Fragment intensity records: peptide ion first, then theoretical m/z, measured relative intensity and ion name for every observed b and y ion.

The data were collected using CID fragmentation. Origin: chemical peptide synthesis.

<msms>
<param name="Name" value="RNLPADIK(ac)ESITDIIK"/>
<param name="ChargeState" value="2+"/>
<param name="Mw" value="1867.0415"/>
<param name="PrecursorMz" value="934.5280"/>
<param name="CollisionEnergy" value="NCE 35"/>
<m_z>271.15 373.28 384.24 475.77 481.29 488.31 540.30 552.33 583.81 589.36 640.35 667.35 690.88 702.44 742.91 748.39 780.44 789.47 799.46 804.93 861.48 918.51 950.54 1079.58 1088.62 1166.62 1201.70 1279.70 1316.73 1380.75 1387.77 1484.82 1495.78 1597.90 1608.86 1711.95 1721.94</m_z>
<y>1 11 10 2 1 5 3 7 8 9 5 100 9 2 2 21 29 15 24 17 5 7 22 42 9 13 77 20 3 9 1 7 48 2 30 4 18</y>
<ann>"b2" "y3" "b3" "b8++" "b4" "y4" "b9++" "b5" "b10++" "y5" "b11++" "b6" "b12++" "y6" "y13++" "b13++" "b7" "y7" "y14++" "b14++" "b15++" "y8" "b8" "b9" "y9" "b10" "y10" "b11" "y11" "b12" "y12" "y13" "b13" "y14" "b14" "y15" "b15"</ann>
</msms>

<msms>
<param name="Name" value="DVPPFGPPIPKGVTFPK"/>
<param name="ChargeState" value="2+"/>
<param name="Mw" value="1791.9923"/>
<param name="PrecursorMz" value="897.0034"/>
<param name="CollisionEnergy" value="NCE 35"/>
<m_z>591.35 613.30 741.43 789.96 839.49 873.52 920.49 1180.71 1237.73 1481.85 1549.84</m_z>
<y>1 1 2 100 19 3 1 7 3 3 2</y>
<ann>"y5" "b6" "y14++" "y15++" "y16++" "y8" "b9" "y11" "y12" "y14" "b15"</ann>
</msms>

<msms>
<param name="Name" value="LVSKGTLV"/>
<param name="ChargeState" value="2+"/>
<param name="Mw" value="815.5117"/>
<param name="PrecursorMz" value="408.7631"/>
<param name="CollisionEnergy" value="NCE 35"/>
<m_z>118.09 213.16 214.65 231.17 350.22 517.33 586.36 604.37 699.44 703.43</m_z>
<y>1 30 3 2 3 1 3 100 17 4</y>
<ann>"y1" "b2" "b4++" "y2" "b7++" "y5" "b6" "y6" "b7" "y7"</ann>
</msms>

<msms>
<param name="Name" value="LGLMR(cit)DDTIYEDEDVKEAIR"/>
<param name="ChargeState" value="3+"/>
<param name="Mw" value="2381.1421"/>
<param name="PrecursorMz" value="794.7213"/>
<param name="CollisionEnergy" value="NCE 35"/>
<m_z>284.20 358.23 359.24 415.24 415.74 480.26 488.28 537.77 572.32 590.29 602.30 616.38 683.83 687.35 712.32 715.45 740.37 776.85 830.47 848.41 903.42 905.92 959.52 984.46 1016.51 1047.98 1049.98 1074.54 1104.52 1106.53 1135.04 1203.59 1366.65</m_z>
<y>5 2 3 5 3 5 5 4 1 1 4 3 10 6 2 3 7 8 2 19 1 100 2 33 1 1 24 2 1 2 3 1 2</y>
<ann>"b3" "y6++" "y3" "b4" "y7++" "y8++" "y4" "y9++" "b5" "b10++" "y10++" "y5" "y11++" "b6" "b12++" "y6" "y12++" "b13++" "y7" "y14++" "b8" "y15++" "y8" "y16++" "b9" "b18++" "y17++" "y9" "b19++" "y18++" "y19++" "y10" "y11"</ann>
</msms>

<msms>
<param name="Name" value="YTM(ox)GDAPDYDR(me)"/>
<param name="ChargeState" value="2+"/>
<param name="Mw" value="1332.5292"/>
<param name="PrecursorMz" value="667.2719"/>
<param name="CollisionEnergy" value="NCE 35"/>
<m_z>189.13 265.12 304.16 340.16 375.67 412.15 433.19 467.22 469.18 535.22 582.25 584.20 585.74 655.24 679.30 750.34 752.29 865.37 867.32 922.39 1030.38 1069.43 1145.41</m_z>
<y>2 4 4 2 1 7 2 14 5 77 9 49 26 24 100 53 2 14 5 61 3 19 6</y>
<ann>"y1" "b2" "y2" "y5++" "y6++" "b3" "y7++" "y3" "b4" "y9++" "y4" "b5" "y10++" "b6" "y5" "y6" "b7" "y7" "b8" "y8" "b9" "y9" "b10"</ann>
</msms>

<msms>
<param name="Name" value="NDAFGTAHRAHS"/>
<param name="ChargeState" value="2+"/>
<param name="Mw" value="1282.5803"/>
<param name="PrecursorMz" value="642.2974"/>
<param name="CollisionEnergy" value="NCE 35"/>
<m_z>230.08 243.11 301.11 314.15 418.71 448.18 470.25 492.24 505.20 521.25 527.76 585.28 589.78 606.25 607.31 677.29 678.34 779.39 814.35 836.41 970.45 983.48 1041.49 1054.52</m_z>
<y>6 3 18 3 6 4 17 21 3 3 100 16 78 8 26 2 15 8 11 36 14 17 18 3</y>
<ann>"b2" "y2" "b3" "y3" "y8++" "b4" "y4" "y9++" "b5" "b10++" "y10++" "y11++" "b11++" "b6" "y5" "b7" "y6" "y7" "b8" "y8" "b9" "y9" "b10" "y10"</ann>
</msms>

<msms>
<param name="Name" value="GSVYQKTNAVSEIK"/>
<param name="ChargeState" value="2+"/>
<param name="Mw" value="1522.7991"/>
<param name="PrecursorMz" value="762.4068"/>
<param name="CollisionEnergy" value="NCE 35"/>
<m_z>244.13 260.20 389.24 407.19 431.24 476.27 495.28 524.77 535.25 559.31 568.29 575.34 632.81 640.85 646.38 663.35 689.35 690.38 733.90 861.47 878.44 949.47 989.56 1048.54 1117.62 1135.57 1264.62 1280.68 1377.70</m_z>
<y>6 17 5 10 2 41 3 6 12 8 3 19 1 62 17 7 5 12 14 100 9 11 68 29 32 6 32 18 12</y>
<ann>"b3" "y2" "y3" "b4" "y8++" "y4" "y9++" "b10++" "b5" "y10++" "b11++" "y5" "b12++" "y11++" "y6" "b6" "b13++" "y12++" "y13++" "y8" "b8" "b9" "y9" "b10" "y10" "b11" "b12" "y11" "b13"</ann>
</msms>

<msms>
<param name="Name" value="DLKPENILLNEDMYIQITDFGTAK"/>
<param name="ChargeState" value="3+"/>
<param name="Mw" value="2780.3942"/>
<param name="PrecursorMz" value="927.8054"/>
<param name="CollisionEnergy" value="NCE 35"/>
<m_z>292.16 319.20 319.66 349.18 357.21 376.22 405.72 426.73 454.27 462.26 490.76 518.81 523.29 547.30 583.31 628.83 638.31 640.35 694.35 697.35 739.36 751.86 763.38 810.44 816.38 844.91 852.45 873.41 901.46 965.48 980.50 986.49 1022.03 1036.60 1043.03 1072.55 1093.59 1100.05 1130.06 1150.65 1164.58 1203.60 1213.10 1232.11 1256.65 1277.15 1279.69 1282.63 1318.15 1333.69 1387.69 1394.72 1502.72 1525.76 1688.82 1801.90</m_z>
<y>4 6 1 3 7 12 3 4 5 3 7 10 28 9 7 7 53 12 12 12 100 12 16 38 12 27 85 25 56 25 81 18 62 15 11 55 57 12 34 10 13 34 16 36 20 16 8 11 17 10 7 5 5 6 9 7</y>
<ann>"b5++" "y3" "y6++" "b6++" "b3" "y4" "b7++" "y8++" "b4" "b8++" "y9++" "b9++" "y5" "y10++" "b5" "y11++" "y6" "b11++" "y12++" "b6" "y7" "y13++" "b13++" "b7" "y14++" "b14++" "y8" "y15++" "b15++" "b16++" "y9" "y17++" "b17++" "b9" "y18++" "b18++" "y10" "y19++" "b19++" "b10" "y20++" "b20++" "y21++" "b21++" "y11" "y22++" "b11" "b22++" "b23++" "y23++" "y12" "b12" "y13" "b13" "b14" "b15"</ann>
</msms>

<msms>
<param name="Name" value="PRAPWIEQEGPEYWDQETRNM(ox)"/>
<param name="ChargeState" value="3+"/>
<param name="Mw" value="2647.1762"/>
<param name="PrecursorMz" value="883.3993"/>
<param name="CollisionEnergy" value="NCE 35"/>
<m_z>254.16 280.10 325.20 397.68 422.25 425.73 436.20 455.19 489.76 537.24 548.23 554.28 582.79 608.33 629.76 631.32 666.29 694.28 695.84 721.41 742.81 771.32 777.37 794.35 835.84 850.46 870.41 899.87 909.37 927.93 964.39 978.52 991.96 1020.93 1056.48 1095.45 1107.00 1107.56 1113.97 1162.50 1164.58 1185.05 1198.02 1242.07 1258.52 1261.63 1276.07 1387.56 1390.68 1484.61 1541.63 1553.74 1670.68</m_z>
<y>2 8 4 3 2 3 17 2 4 35 10 14 18 22 8 8 27 10 29 50 33 44 100 61 29 43 28 7 81 83 15 24 20 6 45 76 16 72 2 15 46 96 18 33 28 2 4 4 12 12 10 6 1</y>
<ann>"b2" "y2" "b3" "y6++" "b4" "b7++" "y3" "y7++" "b8++" "y4" "y8++" "b9++" "b10++" "b5" "y9++" "b11++" "y5" "y10++" "b12++" "b6" "y11++" "y12++" "b13++" "y6" "y13++" "b7" "b14++" "y14++" "y7" "b15++" "y15++" "b8" "b16++" "y16++" "b17++" "y8" "b18++" "b9" "y17++" "y18++" "b10" "b19++" "y19++" "b20++" "y9" "b11" "y20++" "y10" "b12" "y11" "y12" "b13" "y13"</ann>
</msms>